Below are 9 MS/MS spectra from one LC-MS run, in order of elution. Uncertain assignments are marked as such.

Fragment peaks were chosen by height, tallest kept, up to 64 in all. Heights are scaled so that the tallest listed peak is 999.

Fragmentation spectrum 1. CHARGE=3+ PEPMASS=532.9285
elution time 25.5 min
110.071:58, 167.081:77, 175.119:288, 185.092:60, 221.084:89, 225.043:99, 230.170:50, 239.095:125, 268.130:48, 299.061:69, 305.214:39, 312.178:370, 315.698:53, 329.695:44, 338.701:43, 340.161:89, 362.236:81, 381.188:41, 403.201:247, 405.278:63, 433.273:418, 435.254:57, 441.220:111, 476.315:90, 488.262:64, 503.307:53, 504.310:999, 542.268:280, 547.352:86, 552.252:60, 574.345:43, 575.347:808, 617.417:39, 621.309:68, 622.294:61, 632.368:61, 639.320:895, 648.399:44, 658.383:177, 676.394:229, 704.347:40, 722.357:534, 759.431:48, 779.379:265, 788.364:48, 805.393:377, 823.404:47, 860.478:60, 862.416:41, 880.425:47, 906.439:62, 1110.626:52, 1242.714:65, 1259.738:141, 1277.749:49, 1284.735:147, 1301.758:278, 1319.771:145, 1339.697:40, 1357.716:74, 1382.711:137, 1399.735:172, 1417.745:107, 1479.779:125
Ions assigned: 110.07 -> imm H, 175.12 -> y1, 305.21 -> intact tag, 312.18 -> y2, 362.24 -> b1, 405.28 -> a2, 433.27 -> b2, 441.22 -> y3, 476.32 -> a3, 504.31 -> b3, 542.27 -> y4, 547.35 -> a4, 575.35 -> b4, 621.31 -> y5-H2O, 622.29 -> y5-NH3, 639.32 -> y5, 648.40 -> a5, 658.38 -> b5-H2O, 676.39 -> b5, 722.36 -> y6-H3PO4, 759.43 -> b6-H2O, 823.40 -> y7-H3PO4, 860.48 -> b7-H3PO4
Matches:
  (tmtpro)-GAAATTT(ph)PTEHR: very strong, 98%
Elemental formula: C57[13C]7H107N18[15N]2O25P
Calculated mass: 1595.7629 Da
Mass error: +0.5 ppm
Bonds covered: 10 of 11
Measured neutral mass: 1595.764 Da

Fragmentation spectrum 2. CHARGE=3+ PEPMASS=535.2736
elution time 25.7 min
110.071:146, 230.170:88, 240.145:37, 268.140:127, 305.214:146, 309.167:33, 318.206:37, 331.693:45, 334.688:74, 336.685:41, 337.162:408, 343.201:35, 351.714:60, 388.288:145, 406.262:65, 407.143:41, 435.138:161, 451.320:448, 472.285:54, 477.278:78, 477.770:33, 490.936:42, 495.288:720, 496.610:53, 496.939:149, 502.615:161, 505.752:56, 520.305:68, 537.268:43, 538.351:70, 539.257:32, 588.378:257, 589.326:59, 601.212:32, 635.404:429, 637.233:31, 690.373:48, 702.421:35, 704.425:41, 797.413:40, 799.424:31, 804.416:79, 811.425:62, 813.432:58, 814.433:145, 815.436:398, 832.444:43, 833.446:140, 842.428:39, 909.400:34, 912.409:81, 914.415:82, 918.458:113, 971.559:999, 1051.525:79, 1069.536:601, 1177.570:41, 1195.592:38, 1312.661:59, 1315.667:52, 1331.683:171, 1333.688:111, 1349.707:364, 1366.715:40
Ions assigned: 110.07 -> imm H, 305.21 -> intact tag, 343.20 -> y3-NH3++, 351.71 -> y3++, 406.26 -> b1, 451.32 -> y1, 502.62 -> prec-H3PO4+++, 520.31 -> b2, 588.38 -> y2, 589.33 -> b3-H3PO4, 690.37 -> b4-H3PO4, 702.42 -> y3, 804.42 -> b5-H3PO4, 918.46 -> b6-H3PO4
Matches:
  (tmtpro)-TNS(ph)TNNHK(tmtpro): strong, 85%
  (tmtpro)-TNST(ph)NNHK(tmtpro): very weak, 15%
Elemental formula: C51[13C]14H109N16[15N]4O24P
Calculated mass: 1602.8012 Da
Mass error: -1.4 ppm
Bonds covered: 5 of 7
Measured neutral mass: 1602.799 Da

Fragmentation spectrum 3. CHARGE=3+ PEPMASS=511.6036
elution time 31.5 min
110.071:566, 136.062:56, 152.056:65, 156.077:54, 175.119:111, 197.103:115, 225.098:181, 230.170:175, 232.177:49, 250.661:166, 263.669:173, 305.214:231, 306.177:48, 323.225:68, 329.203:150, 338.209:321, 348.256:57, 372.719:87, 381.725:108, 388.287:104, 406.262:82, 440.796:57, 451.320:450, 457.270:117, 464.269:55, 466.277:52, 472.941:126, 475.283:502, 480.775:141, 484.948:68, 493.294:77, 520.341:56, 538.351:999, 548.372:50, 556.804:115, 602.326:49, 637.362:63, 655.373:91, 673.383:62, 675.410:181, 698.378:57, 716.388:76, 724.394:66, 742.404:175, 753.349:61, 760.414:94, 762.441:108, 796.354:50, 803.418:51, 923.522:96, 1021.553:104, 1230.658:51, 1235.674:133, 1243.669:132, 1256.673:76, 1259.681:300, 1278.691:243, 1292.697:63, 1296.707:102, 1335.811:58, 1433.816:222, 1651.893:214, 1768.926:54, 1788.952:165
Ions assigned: 110.07 -> imm H, 197.10 -> internal SH-CO, 225.10 -> internal SH, 305.21 -> intact tag, 329.20 -> y3-H2O++, 338.21 -> y3++, 372.72 -> y4-H2O++, 381.73 -> y4++, 406.26 -> b1, 451.32 -> y1, 475.28 -> b2-H3PO4, 480.78 -> y6++, 520.34 -> y2-H2O, 538.35 -> y2, 673.38 -> b4-H3PO4, 675.41 -> y3, 753.35 -> b4-H2O, 760.41 -> b5-H3PO4, 762.44 -> y4
Matches:
  (tmtpro)-TS(ph)PTSHSK(tmtpro): very strong, 98%
Elemental formula: C50[13C]14H108N13[15N]4O23P
Calculated mass: 1531.7893 Da
Mass error: -0.2 ppm
Bonds covered: 6 of 7
Measured neutral mass: 1531.789 Da

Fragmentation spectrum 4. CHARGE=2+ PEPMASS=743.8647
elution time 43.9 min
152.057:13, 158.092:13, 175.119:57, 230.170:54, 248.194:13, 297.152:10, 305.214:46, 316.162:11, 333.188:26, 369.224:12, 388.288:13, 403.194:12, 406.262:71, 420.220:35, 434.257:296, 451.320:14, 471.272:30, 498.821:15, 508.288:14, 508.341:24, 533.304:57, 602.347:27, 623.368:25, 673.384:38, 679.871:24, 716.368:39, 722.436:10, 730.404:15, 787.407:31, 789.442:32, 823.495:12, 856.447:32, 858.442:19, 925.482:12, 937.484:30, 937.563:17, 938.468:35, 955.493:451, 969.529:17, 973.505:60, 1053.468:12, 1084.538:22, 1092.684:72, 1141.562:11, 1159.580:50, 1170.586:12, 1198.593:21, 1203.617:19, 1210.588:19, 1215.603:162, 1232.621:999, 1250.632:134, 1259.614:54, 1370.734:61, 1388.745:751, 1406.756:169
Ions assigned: 158.09 -> y1-NH3, 175.12 -> y1, 305.21 -> intact tag, 316.16 -> y3-NH3, 333.19 -> y3, 403.19 -> y4-NH3, 406.26 -> a1, 420.22 -> y4, 434.26 -> b1, 533.30 -> y5, 602.35 -> b3, 673.38 -> b4, 716.37 -> y8-H3PO4, 730.40 -> b5, 787.41 -> y9-H3PO4, 856.45 -> b7-H3PO4, 858.44 -> y10-H3PO4, 955.49 -> y11-H3PO4, 969.53 -> b8-H3PO4, 1053.47 -> y11
Matches:
  (tmtpro)-EPAAGGS(ph)LSGTR: very strong, 99%
Elemental formula: C52[13C]7H101N16[15N]2O24P
Calculated mass: 1485.7149 Da
Mass error: -0.1 ppm
Bonds covered: 8 of 11
Measured neutral mass: 1485.715 Da

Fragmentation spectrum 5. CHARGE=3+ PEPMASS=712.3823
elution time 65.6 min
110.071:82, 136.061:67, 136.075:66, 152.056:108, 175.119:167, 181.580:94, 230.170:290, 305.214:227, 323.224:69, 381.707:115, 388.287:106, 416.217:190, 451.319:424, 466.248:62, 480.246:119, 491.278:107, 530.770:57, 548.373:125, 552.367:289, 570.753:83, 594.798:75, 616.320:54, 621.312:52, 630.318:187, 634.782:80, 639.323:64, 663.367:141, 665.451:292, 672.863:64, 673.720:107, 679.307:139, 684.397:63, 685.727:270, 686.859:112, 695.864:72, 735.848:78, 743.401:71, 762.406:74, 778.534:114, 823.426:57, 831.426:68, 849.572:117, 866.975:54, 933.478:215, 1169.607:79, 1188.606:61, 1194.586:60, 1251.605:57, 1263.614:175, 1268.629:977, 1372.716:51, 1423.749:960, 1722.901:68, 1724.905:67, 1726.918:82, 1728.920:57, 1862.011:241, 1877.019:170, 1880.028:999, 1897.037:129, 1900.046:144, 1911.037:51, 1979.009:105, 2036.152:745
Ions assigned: 305.21 -> intact tag, 381.71 -> b4++, 416.22 -> b5-H3PO4++, 451.32 -> y1, 480.25 -> b6-H3PO4++, 491.28 -> b2, 530.77 -> b7-H3PO4++, 552.37 -> y2, 570.75 -> b7-H2O++, 594.80 -> b8-H3PO4++, 630.32 -> b9-H3PO4++, 634.78 -> b8-H2O++, 665.45 -> y3, 679.31 -> b9++, 686.86 -> b10-H3PO4++, 735.85 -> b10++, 743.40 -> b11-H3PO4++, 762.41 -> b4, 778.53 -> y4, 831.43 -> b5-H3PO4, 849.57 -> y5, 1372.72 -> b10-H3PO4
Matches:
  (tmtpro)-GERDS(ph)QTQAILTK(tmtpro): very strong, 99%
Elemental formula: C75[13C]14H154N21[15N]4O32P
Calculated mass: 2134.1280 Da
Mass error: -1.4 ppm
Bonds covered: 7 of 12
Measured neutral mass: 2134.125 Da

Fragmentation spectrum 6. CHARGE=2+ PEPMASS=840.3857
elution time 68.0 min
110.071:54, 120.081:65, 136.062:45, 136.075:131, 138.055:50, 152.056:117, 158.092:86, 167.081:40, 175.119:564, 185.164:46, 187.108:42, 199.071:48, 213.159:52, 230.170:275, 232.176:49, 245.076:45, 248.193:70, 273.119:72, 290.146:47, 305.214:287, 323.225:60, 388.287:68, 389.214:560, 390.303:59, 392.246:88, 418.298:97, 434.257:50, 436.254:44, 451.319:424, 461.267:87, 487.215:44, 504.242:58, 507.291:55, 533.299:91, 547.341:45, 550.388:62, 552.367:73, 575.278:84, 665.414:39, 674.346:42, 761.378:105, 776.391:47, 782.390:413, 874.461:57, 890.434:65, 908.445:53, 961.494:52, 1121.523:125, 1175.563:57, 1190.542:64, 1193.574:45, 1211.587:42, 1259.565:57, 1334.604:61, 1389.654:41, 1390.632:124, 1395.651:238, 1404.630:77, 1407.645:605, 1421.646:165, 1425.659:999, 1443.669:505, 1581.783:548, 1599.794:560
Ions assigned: 158.09 -> y1-NH3, 175.12 -> y1, 273.12 -> y2-NH3, 290.15 -> y2, 305.21 -> intact tag, 389.21 -> y3, 392.25 -> b1, 461.27 -> b2-H3PO4, 487.22 -> y4-NH3, 504.24 -> y4, 575.28 -> y5, 674.35 -> y6, 761.38 -> y7, 874.46 -> y8, 908.45 -> b6-H3PO4, 961.49 -> y9, 1121.52 -> y10, 1190.54 -> y11-H3PO4, 1193.57 -> b9-H3PO4, 1390.63 -> b10
Matches:
  (tmtpro)-SS(ph)C(cam)SLSVADVDR: very strong, 99%
Elemental formula: C58[13C]7H112N17[15N]2O28PS
Calculated mass: 1678.7558 Da
Mass error: +0.6 ppm
Bonds covered: 11 of 11
Measured neutral mass: 1678.757 Da

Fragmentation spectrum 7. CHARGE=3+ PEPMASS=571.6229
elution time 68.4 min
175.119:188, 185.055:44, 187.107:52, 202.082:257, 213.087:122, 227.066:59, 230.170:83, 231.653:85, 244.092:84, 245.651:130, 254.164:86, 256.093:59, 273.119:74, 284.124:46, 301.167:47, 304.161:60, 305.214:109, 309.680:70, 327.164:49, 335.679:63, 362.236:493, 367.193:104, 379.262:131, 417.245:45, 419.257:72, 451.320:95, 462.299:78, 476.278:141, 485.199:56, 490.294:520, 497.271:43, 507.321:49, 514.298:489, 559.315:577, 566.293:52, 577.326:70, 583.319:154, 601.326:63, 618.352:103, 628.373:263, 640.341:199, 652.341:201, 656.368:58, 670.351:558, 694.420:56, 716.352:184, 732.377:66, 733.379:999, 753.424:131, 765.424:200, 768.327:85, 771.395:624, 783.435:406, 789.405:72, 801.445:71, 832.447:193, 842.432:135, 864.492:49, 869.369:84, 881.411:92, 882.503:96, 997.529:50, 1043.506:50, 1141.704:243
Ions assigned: 175.12 -> y1, 244.09 -> internal QD, 304.16 -> y2, 305.21 -> intact tag, 335.68 -> y6-H3PO4++, 362.24 -> b1, 417.25 -> y3, 462.30 -> a2, 490.29 -> b2, 497.27 -> y4-NH3, 514.30 -> y4, 583.32 -> y5-H3PO4, 601.33 -> b3-NH3, 618.35 -> b3, 670.35 -> y6-H3PO4, 716.35 -> b4-NH3, 733.38 -> b4, 768.33 -> y6, 783.44 -> y7-H3PO4, 832.45 -> b5, 881.41 -> y7, 882.50 -> y8-H3PO4, 997.53 -> y9-H3PO4
Matches:
  (tmtpro)-GQQDVLSS(ph)PLER: strong, 85%
  (tmtpro)-GQQDVLS(ph)SPLER: very weak, 15%
Elemental formula: C63[13C]7H119N18[15N]2O27P
Calculated mass: 1711.8467 Da
Mass error: +0.1 ppm
Bonds covered: 10 of 11
Measured neutral mass: 1711.847 Da

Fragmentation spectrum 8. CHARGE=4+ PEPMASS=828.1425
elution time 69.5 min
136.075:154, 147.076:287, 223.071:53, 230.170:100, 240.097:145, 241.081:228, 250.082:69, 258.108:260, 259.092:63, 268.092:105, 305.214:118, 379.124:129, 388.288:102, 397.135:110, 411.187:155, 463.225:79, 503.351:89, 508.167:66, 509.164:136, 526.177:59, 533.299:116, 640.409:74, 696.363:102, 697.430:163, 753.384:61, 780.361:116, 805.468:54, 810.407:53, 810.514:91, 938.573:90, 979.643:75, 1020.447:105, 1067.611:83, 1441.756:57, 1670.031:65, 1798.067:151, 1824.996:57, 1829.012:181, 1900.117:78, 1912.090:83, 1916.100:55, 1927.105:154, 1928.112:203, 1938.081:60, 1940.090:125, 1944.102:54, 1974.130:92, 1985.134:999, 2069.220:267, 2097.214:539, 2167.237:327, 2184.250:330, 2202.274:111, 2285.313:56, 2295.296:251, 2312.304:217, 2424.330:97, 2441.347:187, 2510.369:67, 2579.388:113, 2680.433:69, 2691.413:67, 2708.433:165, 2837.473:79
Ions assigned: 147.08 -> y1, 258.11 -> y2-H2O, 259.09 -> y2-NH3, 305.21 -> intact tag, 979.64 -> b3, 1670.03 -> b6, 1900.12 -> a8, 1928.11 -> b8, 1985.13 -> b9, 2167.24 -> b11-H3PO4, 2295.30 -> b12-H3PO4, 2424.33 -> b13-H3PO4
Matches:
  (tmtpro)-K(tmtpro)LEK(tmtpro)EEEEGIS(ph)QESS(ph)EEEQ: weak, 40%
  (tmtpro)-K(tmtpro)LEK(tmtpro)EEEEGIS(ph)QES(ph)SEEEQ: weak, 40%
  (tmtpro)-K(tmtpro)LEK(tmtpro)EEEEGISQES(ph)S(ph)EEEQ: very weak, 10%
Measured neutral mass: 3308.541 Da

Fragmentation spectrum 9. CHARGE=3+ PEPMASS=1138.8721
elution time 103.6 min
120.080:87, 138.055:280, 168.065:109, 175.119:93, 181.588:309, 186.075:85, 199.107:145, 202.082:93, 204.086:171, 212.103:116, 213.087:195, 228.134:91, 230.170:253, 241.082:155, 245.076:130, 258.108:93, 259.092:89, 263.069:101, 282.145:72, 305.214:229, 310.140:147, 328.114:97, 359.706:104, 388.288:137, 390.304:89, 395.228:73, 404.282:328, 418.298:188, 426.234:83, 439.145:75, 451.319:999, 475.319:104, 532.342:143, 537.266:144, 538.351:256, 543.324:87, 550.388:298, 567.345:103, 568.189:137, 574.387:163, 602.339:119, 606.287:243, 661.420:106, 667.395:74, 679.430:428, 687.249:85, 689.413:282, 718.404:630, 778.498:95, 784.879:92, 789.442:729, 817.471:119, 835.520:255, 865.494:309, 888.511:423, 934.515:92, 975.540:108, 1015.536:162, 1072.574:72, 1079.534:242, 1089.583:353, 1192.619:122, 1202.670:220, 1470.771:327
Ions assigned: 120.08 -> imm F, 305.21 -> intact tag, 310.14 -> internal PPD, 390.30 -> a1, 418.30 -> b1, 451.32 -> y1, 475.32 -> b2, 537.27 -> internal PPDLN, 538.35 -> y2, 574.39 -> b3, 661.42 -> a4, 667.40 -> y3, 689.41 -> b4, 784.88 -> y11++, 817.47 -> b5, 865.49 -> y5, 934.52 -> y6-H3PO4, 1015.54 -> b7-CH4SO, 1079.53 -> b7, 1192.62 -> b8, 1470.77 -> y11-H3PO4
Matches:
  (tmtpro)-LGVDQM(ox)DLFGDM(ox)STPPDLNS(ph)PTESK(tmtpro): very strong, 98%
Elemental formula: C130[13C]14H231N30[15N]4O54PS2
Calculated mass: 3413.5905 Da
Mass error: +1.2 ppm
Bonds covered: 12 of 24
Measured neutral mass: 3413.594 Da

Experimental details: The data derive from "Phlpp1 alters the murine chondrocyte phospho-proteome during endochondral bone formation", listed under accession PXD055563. The sample comes from Mus musculus. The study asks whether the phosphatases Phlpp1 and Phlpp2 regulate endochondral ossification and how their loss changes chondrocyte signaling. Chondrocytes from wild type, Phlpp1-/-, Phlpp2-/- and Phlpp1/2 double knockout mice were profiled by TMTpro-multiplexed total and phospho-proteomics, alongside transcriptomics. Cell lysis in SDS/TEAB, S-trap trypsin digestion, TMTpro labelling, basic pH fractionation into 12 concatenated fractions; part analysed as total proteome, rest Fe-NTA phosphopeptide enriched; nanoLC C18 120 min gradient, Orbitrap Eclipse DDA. The sample: material: chondrocytes; extract: phosphopeptide enriched (Fe-NTA); fraction: 08. Proteins were digested with trypsin.